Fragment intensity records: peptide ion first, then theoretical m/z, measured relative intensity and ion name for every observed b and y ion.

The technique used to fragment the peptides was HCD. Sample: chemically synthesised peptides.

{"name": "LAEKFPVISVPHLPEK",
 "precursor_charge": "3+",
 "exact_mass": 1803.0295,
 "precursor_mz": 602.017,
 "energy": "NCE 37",
 "msms": [[147.113, 20, "y1"], [185.128, 35, "b2"], [187.108, 2, "y3++"], [276.155, 7, "y2"], [295.171, 1, "b5++"], [312.179, 13, "y5++"], [314.171, 11, "b3"], [343.697, 19, "b6++"], [360.706, 39, "y6++"], [373.208, 100, "y3"], [393.231, 5, "b7++"], [410.240, 1, "y7++"], [442.266, 16, "b4"], [449.773, 1, "b8++"], [486.292, 46, "y4"], [493.289, 2, "b9++"], [510.298, 4, "y9++"], [589.334, 44, "b5"], [591.350, 2, "b11++"], [608.358, 2, "y11++"], [623.351, 15, "y5"], [659.880, 1, "b12++"], [681.893, 1, "y12++"], [686.387, 10, "b6"], [720.404, 78, "y6"], [785.456, 32, "b7"], [810.461, 1, "y14++"], [819.472, 5, "y7"], [898.540, 4, "b8"], [906.504, 16, "y8"], [985.572, 4, "b9"], [1019.588, 9, "y9"], [1084.640, 2, "b10"], [1118.657, 2, "y10"], [1215.710, 5, "y11"], [1362.778, 1, "y12"]]}

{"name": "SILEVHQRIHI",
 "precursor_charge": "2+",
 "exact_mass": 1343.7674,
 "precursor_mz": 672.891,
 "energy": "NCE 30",
 "msms": [[201.123, 100, "b2"], [269.161, 22, "y2"], [314.207, 22, "b3"], [402.235, 13, "y6++"], [443.250, 16, "b4"], [451.770, 10, "y7++"], [482.272, 17, "b8++"], [516.291, 37, "y8++"], [538.346, 14, "y4"], [538.814, 5, "b9++"], [572.833, 31, "y9++"], [607.344, 32, "b10++"], [666.405, 29, "y5"], [679.377, 7, "b6"], [803.464, 47, "y6"], [902.532, 22, "y7"], [963.537, 11, "b8"], [1031.574, 33, "y8"], [1076.621, 19, "b9"], [1144.659, 16, "y9"]]}

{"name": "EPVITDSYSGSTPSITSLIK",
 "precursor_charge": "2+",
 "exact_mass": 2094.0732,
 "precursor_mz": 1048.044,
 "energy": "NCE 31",
 "msms": [[147.113, 14, "y1"], [227.103, 6, "b2"], [260.197, 9, "y2"], [326.171, 39, "b3"], [439.255, 21, "b4"], [460.313, 11, "y4"], [540.303, 15, "b5"], [561.361, 26, "y5"], [655.330, 8, "b6"], [674.445, 6, "y6"], [858.529, 90, "y8"], [959.577, 30, "y9"], [1046.609, 13, "y10"], [1103.631, 61, "y11"], [1190.663, 100, "y12"], [1353.726, 42, "y13"], [1440.758, 50, "y14"], [1555.785, 40, "y15"], [1656.833, 81, "y16"], [1769.917, 12, "y17"]]}

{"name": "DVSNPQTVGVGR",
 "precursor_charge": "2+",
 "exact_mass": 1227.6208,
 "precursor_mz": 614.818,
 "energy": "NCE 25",
 "msms": [[175.119, 2, "y1"], [215.103, 31, "b2"], [232.140, 14, "y2"], [302.135, 9, "b3"], [331.209, 3, "y3"], [358.706, 1, "y7++"], [388.230, 36, "y4"], [407.233, 70, "y8++"], [416.178, 8, "b4"], [464.254, 13, "y9++"], [487.299, 11, "y5"], [507.770, 7, "y10++"], [513.230, 2, "b5"], [557.304, 1, "y11++"], [588.346, 15, "y6"], [641.289, 1, "b6"], [716.405, 7, "y7"], [742.337, 2, "b7"], [813.458, 100, "y8"], [841.405, 2, "b8"], [898.427, 1, "b9"], [927.501, 9, "y9"], [997.495, 3, "b10"], [1014.533, 22, "y10"]]}